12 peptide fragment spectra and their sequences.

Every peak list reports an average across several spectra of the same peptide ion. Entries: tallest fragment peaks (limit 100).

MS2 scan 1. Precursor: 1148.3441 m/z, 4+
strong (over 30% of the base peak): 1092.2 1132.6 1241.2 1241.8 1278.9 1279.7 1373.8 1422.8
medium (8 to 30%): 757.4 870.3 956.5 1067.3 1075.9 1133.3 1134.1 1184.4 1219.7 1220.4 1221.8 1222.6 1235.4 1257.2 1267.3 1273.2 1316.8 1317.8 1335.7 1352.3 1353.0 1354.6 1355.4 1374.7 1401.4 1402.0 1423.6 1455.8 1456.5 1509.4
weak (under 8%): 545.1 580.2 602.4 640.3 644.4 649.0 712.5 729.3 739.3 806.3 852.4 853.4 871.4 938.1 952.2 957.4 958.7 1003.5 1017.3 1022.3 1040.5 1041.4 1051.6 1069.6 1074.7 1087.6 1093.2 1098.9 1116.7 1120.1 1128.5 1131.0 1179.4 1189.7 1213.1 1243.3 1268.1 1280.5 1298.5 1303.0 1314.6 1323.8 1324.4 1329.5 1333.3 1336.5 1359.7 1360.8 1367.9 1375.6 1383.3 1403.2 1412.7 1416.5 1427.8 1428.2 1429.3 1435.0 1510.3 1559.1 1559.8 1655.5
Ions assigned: 602.4 [y5], 644.4 [b7], 757.4 [b8], 870.3 [b9], 871.4 [b9 isotope], 956.5 [y9], 957.4 [y9 isotope], 1040.5 [b11], 1041.4 [b11 isotope], 1051.6 [y10-H2O], 1069.6 [y10], 1092.2 [y30 3+], 1184.4 [y32 3+], 1222.6 [b24 2+], 1241.2 [y34 3+], 1267.3 [y23 2+], 1278.9 [y35 3+], 1316.8 [b13], 1317.8 [b13 isotope], 1323.8 [y24 2+], 1335.7 [y37 3+], 1354.6 [y38 3+], 1373.8 [b14], 1374.7 [b14 isotope], 1422.8 [y40 3+], 1427.8 [y26 2+], 1455.8 [y41 3+], 1509.4 [y27 2+]
Proposed peptide: LLVM[+15.9949]GGGIIGLEM[+15.9949]GTVYHALGSQIDVVEM[+15.9949]FDQVIPAADKDIVK
How sure: 99%
Modifications: oxidation on M4, oxidation on M13 and oxidation on M29; Monoisotopic mass: 4589.3471 Da; Protein: Dihydrolipoyl dehydrogenase (lpdA, P0A9P0)

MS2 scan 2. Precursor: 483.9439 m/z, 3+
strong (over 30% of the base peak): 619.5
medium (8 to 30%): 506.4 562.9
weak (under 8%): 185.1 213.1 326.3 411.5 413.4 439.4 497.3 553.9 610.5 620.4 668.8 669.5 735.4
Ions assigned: 185.1 [a2], 213.1 [b2], 326.3 [b3], 413.4 [y13 3+], 439.4 [b4], 506.4 [y11 2+], 562.9 [y12 2+], 610.5 [y13-H2O 2+], 619.5 [y13 2+], 668.8 [y14 2+]
Proposed peptide: LVIIGGDHGTAGAIR
How sure: 90%
Modifications: none; Monoisotopic mass: 1448.8100 Da; Protein: Bifunctional NAD(P)H-hydrate repair enzyme Nnr (nnr, P31806)

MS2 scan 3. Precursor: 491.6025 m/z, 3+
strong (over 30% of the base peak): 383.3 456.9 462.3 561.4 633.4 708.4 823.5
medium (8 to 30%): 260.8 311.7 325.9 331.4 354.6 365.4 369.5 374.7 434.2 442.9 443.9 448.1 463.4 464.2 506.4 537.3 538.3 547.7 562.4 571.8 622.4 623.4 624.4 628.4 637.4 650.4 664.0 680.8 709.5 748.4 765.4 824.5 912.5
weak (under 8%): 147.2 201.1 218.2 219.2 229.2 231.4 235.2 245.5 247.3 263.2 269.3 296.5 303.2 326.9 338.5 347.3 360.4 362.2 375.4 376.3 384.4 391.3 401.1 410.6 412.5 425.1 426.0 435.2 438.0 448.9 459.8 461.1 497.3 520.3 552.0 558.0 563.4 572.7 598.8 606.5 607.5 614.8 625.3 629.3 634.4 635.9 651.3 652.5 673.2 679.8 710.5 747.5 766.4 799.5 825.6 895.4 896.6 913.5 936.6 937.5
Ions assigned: 147.2 [y1], 218.2 [y2], 325.9 [b6 2+], 331.4 [y3], 354.6 [y6 2+], 365.4 [b3], 383.3 [b7 2+], 456.9 [b8 2+], 462.3 [y4], 463.4 [y4 isotope], 506.4 [b9 2+], 520.3 [b5-NH3], 537.3 [b5], 561.4 [y5], 562.4 [y5 isotope], 571.8 [b10 2+], 623.4 [y11 2+], 628.4 [b11 2+], 650.4 [b6], 651.3 [b6 isotope], 664.0 [b12 2+ or y12-H2O 2+], 708.4 [y6], 709.5 [y6 isotope], 748.4 [b7-NH3], 765.4 [b7], 766.4 [b7 isotope], 823.5 [y7], 824.5 [y7 isotope], 912.5 [b8], 913.5 [b8 isotope], 936.6 [y8], 937.5 [y8 isotope]
Proposed peptide: KVHGDIDFVMLAK
How sure: 99%
Modifications: none; Monoisotopic mass: 1471.7857 Da; Protein: Enterobactin synthase component B (entB, P0ADI4)

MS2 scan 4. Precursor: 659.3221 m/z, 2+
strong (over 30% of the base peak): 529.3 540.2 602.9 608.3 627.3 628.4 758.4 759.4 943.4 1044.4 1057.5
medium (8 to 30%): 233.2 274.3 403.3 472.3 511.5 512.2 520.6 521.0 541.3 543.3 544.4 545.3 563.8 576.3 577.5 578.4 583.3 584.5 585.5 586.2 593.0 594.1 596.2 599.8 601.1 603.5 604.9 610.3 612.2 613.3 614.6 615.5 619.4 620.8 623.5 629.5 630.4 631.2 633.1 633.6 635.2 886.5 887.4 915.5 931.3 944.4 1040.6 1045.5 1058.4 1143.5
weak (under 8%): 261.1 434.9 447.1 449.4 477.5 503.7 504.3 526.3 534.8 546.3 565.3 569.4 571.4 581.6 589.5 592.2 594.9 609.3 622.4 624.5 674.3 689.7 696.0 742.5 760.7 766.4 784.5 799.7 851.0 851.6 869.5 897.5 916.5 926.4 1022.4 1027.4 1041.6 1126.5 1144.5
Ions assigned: 233.2 [a2], 261.1 [b2], 274.3 [y2], 403.3 [y3], 472.3 [y8 2+], 529.3 [y9 2+], 540.2 [y4], 541.3 [y4 isotope], 543.3 [b5-NH3], 602.9 [y10 2+], 610.3 [y5-NH3], 627.3 [y5], 628.4 [y5 isotope], 674.3 [b6-NH3], 758.4 [y6], 759.4 [y6 isotope], 886.5 [y7], 887.4 [y7 isotope], 897.5 [b8-H2O], 915.5 [b8], 916.5 [b8 isotope], 926.4 [y8-NH3], 943.4 [y8], 944.4 [y8 isotope], 1027.4 [b9-NH3], 1044.4 [b9], 1045.5 [b9 isotope], 1057.5 [y9], 1058.4 [y9 isotope], 1126.5 [b10-NH3], 1143.5 [b10], 1144.5 [b10 isotope]
Proposed peptide: LFNGQMSHEVR
How sure: 99%
Modifications: none; Monoisotopic mass: 1316.6296 Da; Protein: ADP-ribose pyrophosphatase (nudF, Q93K97)

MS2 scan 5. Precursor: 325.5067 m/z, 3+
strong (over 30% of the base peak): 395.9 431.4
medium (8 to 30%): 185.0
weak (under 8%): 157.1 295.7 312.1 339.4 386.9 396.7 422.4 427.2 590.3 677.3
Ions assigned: 185.0 [b2], 339.4 [y5 2+], 386.9 [y6-H2O 2+], 395.9 [y6 2+], 427.2 [y3], 431.4 [y7 2+], 590.3 [y4], 677.3 [y5]
Proposed peptide: LALSYDHR
How sure: 99%
Modifications: none; Monoisotopic mass: 973.4981 Da; Protein: Dihydrolipoyllysine-residue succinyltransferase component of 2-oxoglutarate dehydrogenase complex (sucB, P0AFG6)

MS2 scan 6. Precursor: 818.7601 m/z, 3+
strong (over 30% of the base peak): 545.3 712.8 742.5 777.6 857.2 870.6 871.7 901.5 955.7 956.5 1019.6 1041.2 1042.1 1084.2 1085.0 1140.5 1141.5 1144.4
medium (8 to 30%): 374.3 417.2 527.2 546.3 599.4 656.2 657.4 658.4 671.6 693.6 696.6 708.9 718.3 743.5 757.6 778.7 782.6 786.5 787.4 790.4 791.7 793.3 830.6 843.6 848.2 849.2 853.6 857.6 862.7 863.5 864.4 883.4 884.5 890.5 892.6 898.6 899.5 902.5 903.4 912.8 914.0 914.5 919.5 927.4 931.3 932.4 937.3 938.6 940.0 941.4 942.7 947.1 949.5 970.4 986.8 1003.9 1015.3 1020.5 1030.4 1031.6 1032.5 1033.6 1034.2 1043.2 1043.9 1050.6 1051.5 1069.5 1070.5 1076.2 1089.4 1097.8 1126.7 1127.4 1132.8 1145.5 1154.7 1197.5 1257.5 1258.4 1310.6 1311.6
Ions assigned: 374.3 [b3], 417.2 [y3], 545.3 [y4], 546.3 [y4 isotope], 599.4 [b11 2+], 658.4 [y5], 693.6 [y11 2+], 712.8 [b13 2+], 742.5 [b7], 743.5 [b7 isotope], 757.6 [y12 2+], 777.6 [b14 2+], 786.5 [y6], 857.2 [y14 2+], 870.6 [b8], 892.6 [y15 2+], 901.5 [y7], 902.5 [y7 isotope], 955.7 [b17 2+], 1019.6 [b18 2+], 1041.2 [y18 2+], 1069.5 [b10], 1070.5 [b10 isotope], 1084.2 [b19 2+], 1097.8 [y19 2+], 1140.5 [b20 2+], 1144.4 [y9], 1145.5 [y9 isotope]
Proposed peptide: LM[+15.9949]IPSLAQAQQLNEDQIQELR
How sure: 99%
Modifications: oxidation on M2; Monoisotopic mass: 2453.2584 Da; Protein: Soluble lytic murein transglycosylase (slt, P0AGC3)

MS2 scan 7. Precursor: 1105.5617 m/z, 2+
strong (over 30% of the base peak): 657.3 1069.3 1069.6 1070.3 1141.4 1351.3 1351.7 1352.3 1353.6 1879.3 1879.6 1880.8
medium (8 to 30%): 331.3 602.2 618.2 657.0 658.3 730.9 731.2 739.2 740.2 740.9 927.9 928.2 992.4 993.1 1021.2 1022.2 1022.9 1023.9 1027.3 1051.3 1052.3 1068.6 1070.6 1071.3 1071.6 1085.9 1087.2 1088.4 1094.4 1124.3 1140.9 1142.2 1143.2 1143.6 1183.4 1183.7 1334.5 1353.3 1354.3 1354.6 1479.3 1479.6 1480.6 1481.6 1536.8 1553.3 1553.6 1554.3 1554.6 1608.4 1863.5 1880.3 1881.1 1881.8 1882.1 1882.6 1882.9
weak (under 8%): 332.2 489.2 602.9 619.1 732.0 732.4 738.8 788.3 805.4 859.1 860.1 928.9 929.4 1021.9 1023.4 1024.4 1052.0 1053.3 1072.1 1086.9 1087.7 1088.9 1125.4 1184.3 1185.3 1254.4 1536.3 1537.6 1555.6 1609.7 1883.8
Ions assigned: 602.2 [b5], 657.3 [y6], 658.3 [y6 isotope], 731.2 [b6], 788.3 [y7], 859.1 [b7], 927.9 [y17 2+], 992.4 [y18 2+], 1027.3 [b9], 1051.3 [y10-H2O], 1069.3 [y10], 1124.3 [b10-NH3], 1125.4 [b10-NH3 isotope], 1141.4 [b10], 1183.4 [y11], 1254.4 [y12], 1334.5 [y13-NH3], 1351.3 [y13], 1479.3 [y14], 1553.6 [b14], 1608.4 [y15], 1879.6 [b17]
Proposed peptide: IIEFVEKPANPPSMPNDPSK
How sure: 99%
Modifications: none; Monoisotopic mass: 2209.1089 Da; Protein: Glucose-1-phosphate adenylyltransferase (glgC, P0A6V1)

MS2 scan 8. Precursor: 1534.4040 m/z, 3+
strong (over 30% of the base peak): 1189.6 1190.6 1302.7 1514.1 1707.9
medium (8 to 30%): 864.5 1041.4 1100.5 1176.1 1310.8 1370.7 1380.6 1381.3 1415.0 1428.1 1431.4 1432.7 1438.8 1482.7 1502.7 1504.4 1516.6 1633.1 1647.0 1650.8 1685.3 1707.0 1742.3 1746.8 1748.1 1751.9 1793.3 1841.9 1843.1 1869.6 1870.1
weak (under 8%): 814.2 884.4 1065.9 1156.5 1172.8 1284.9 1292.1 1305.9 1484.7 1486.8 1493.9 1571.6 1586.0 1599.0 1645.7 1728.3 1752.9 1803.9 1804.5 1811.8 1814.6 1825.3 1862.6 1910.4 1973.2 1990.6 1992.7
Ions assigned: 864.5 [y8], 1100.5 [b10], 1176.1 [b22 2+], 1189.6 [y11], 1190.6 [y11 isotope], 1302.7 [y12], 1310.8 [b12], 1370.7 [b25 2+], 1380.6 [y25 2+], 1428.1 [b26 2+], 1482.7 [b14], 1493.9 [y27-H2O 2+], 1502.7 [y27 2+], 1586.0 [b29 2+], 1645.7 [y15], 1707.0 [b31 2+], 1742.3 [y32-H2O 2+], 1746.8 [y16], 1811.8 [b33 2+], 1841.9 [b17], 1843.1 [b17 isotope], 1869.6 [b34 2+]
Proposed peptide: IAKEPISMETPIGDDEDSHLGDFIEDTTLELPLDSATTESLR
How sure: 90%
Modifications: none; Monoisotopic mass: 4600.1902 Da; Protein: RNA polymerase sigma factor RpoD (rpoD, P00579)

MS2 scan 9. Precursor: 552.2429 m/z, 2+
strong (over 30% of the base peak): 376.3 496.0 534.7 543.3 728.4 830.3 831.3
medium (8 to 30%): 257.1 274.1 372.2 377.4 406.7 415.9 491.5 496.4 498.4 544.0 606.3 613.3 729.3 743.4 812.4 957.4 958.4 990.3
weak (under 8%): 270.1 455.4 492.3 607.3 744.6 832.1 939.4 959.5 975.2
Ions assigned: 257.1 [y2-H2O or b2-NH3], 274.1 [b2], 372.2 [y6 2+], 376.3 [y3], 377.4 [y3 isotope], 415.9 [y7 2+], 491.5 [y4], 496.0 [y8 2+], 498.4 [b4], 543.3 [precursor-H2O 2+], 606.3 [y5], 613.3 [b5], 728.4 [b6], 729.3 [b6 isotope], 743.4 [y6], 744.6 [y6 isotope], 812.4 [y7-H2O], 830.3 [y7], 831.3 [y7 isotope], 939.4 [b8-H2O], 957.4 [b8], 958.4 [b8 isotope], 990.3 [y8]
Proposed peptide: LC[+57.0215]SHDDTQK
How sure: 99%
Modifications: carbamidomethylation on C2; Monoisotopic mass: 1102.4713 Da; Protein: ATP-dependent 6-phosphofructokinase isozyme 2 (pfkB, P06999)

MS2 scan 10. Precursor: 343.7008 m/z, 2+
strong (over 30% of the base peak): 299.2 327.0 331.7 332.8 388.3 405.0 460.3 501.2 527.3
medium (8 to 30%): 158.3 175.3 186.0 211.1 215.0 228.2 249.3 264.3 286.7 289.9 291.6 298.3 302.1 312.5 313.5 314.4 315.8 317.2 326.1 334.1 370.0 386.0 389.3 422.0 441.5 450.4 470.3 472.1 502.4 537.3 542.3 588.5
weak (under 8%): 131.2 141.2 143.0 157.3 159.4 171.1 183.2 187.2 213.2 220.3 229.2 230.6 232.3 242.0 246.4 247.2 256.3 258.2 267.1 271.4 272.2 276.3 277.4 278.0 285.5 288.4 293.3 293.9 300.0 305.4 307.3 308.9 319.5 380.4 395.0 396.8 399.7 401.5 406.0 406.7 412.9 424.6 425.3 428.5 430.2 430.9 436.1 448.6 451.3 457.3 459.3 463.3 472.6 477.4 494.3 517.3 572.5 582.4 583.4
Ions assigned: 175.3 [y1], 186.0 [b2], 228.2 [y2-H2O], 299.2 [b3], 317.2 [y3], 388.3 [y4], 389.3 [y4 isotope], 494.3 [b6-H2O], 501.2 [y5], 502.4 [y5 isotope]
Proposed peptide: NAIAAAR
How sure: 98%
Modifications: none; Monoisotopic mass: 685.3871 Da; Protein: Sugar phosphatase YidA (yidA, P0A8Y5)

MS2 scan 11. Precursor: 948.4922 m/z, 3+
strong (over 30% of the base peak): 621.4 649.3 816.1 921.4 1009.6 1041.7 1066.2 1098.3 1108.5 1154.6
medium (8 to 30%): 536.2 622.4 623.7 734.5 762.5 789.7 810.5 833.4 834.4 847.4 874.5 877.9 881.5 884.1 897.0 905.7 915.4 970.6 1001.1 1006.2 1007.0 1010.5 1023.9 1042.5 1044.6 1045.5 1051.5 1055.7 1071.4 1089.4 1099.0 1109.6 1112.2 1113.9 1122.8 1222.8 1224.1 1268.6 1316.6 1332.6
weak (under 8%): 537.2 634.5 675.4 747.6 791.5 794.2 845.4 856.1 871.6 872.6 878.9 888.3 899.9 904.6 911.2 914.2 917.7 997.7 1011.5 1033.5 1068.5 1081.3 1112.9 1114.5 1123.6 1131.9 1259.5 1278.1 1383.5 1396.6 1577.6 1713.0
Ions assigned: 536.2 [b5], 621.4 [y5], 622.4 [y5 isotope], 649.3 [b6], 734.5 [y6], 762.5 [b7], 816.1 [y23 3+], 833.4 [b8], 877.9 [y25 3+], 881.5 [y7], 897.0 [b18 2+], 904.6 [b9], 921.4 [y8-NH3], 970.6 [y18 2+], 1006.2 [y19 2+], 1033.5 [y9-H2O], 1041.7 [y20 2+], 1051.5 [y9], 1055.7 [b21 2+], 1098.3 [y21 2+], 1108.5 [y10], 1109.6 [y10 isotope], 1112.2 [b22 2+], 1154.6 [y22 2+], 1316.6 [y25 2+], 1332.6 [y12], 1396.6 [b14], 1713.0 [y16]
Proposed peptide: LVADHLIAANLAGHDSHGIGM[+15.9949]IPSYVR
How sure: 99%
Modifications: oxidation on M21; Monoisotopic mass: 2842.4548 Da; Protein: Hydroxycarboxylate dehydrogenase B (hcxB, P30178)

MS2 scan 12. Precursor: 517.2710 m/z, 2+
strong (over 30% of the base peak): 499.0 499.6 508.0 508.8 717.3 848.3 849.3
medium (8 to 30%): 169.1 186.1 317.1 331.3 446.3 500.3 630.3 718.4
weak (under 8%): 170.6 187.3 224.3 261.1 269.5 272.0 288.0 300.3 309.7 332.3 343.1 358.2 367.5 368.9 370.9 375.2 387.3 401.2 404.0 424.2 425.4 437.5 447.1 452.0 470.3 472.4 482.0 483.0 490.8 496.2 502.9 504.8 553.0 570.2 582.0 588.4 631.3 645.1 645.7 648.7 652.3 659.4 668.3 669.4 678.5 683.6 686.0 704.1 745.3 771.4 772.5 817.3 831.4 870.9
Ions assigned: 169.1 [b2-NH3], 186.1 [b2], 317.1 [b3], 331.3 [y3], 404.0 [b4], 446.3 [y4], 447.1 [y4 isotope], 500.3 [y5-NH3 or b5-NH3], 508.0 [precursor-H2O 2+], 570.2 [b6-H2O], 588.4 [b6], 630.3 [y6], 631.3 [y6 isotope], 717.3 [y7], 718.4 [y7 isotope], 831.4 [y8-NH3], 848.3 [y8], 849.3 [y8 isotope]
Proposed peptide: GQMSLADLAK
How sure: 98%
Modifications: none; Monoisotopic mass: 1032.5274 Da; Protein: Xylose isomerase (xylA, P00944)

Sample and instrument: Biological source: Escherichia coli. MS/MS fragmentation: CID. Fragment m/z values are accurate only to about 0.5.